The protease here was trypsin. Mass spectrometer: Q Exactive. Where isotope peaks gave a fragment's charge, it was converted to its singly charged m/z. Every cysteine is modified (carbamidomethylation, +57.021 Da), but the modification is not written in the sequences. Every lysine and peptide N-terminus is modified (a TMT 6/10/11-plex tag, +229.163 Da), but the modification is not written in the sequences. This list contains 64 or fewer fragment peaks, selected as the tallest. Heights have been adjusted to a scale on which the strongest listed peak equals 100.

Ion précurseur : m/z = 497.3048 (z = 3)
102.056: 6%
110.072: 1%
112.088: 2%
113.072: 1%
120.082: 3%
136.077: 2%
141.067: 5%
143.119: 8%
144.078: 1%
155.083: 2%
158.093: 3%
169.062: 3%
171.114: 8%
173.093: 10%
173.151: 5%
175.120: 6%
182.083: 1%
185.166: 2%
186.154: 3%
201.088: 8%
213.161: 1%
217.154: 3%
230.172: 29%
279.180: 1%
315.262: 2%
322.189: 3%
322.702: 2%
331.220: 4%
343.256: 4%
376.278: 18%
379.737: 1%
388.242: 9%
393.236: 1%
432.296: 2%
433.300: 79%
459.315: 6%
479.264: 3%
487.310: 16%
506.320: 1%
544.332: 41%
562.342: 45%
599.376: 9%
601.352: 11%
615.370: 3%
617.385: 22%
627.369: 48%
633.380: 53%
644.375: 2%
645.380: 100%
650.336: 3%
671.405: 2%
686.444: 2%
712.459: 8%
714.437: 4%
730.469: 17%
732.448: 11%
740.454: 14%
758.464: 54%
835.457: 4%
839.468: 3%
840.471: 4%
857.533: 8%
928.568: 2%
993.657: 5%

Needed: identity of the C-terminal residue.
Lysine [K].

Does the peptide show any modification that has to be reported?
No reportable modification.

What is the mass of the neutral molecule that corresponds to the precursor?
Using (m/z − 1.00728) × 3, the mass is 1488.893 Da.

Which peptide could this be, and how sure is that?
TGVGTIVAEGK
Estimated probability: 99%

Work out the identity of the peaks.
[(376.278, "y1"), (433.300, "y2"), (217.154, "y2++"), (562.342, "y3"), (633.380, "y4"), (732.448, "y5"), (331.220, "b1"), (388.242, "b2"), (487.310, "b3"), (544.332, "b4"), (645.380, "b5"), (758.464, "b6"), (857.533, "b7"), (928.568, "b8"), (615.370, "y4-H2O"), (714.437, "y5-H2O"), (627.369, "b5-H2O"), (740.454, "b6-H2O"), (459.315, "a3"), (617.385, "a5"), (730.469, "a6"), (143.119, "VA-CO internal"), (171.114, "VA internal"), (173.093, "AE-CO internal"), (185.166, "IV-CO internal"), (201.088, "AE internal"), (213.161, "IV internal"), (102.056, "immonium E"), (230.172, "whole tag")]

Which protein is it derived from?
CoA transferase subunit A (H16_A1331, Q0KC00), residues 122 to 132.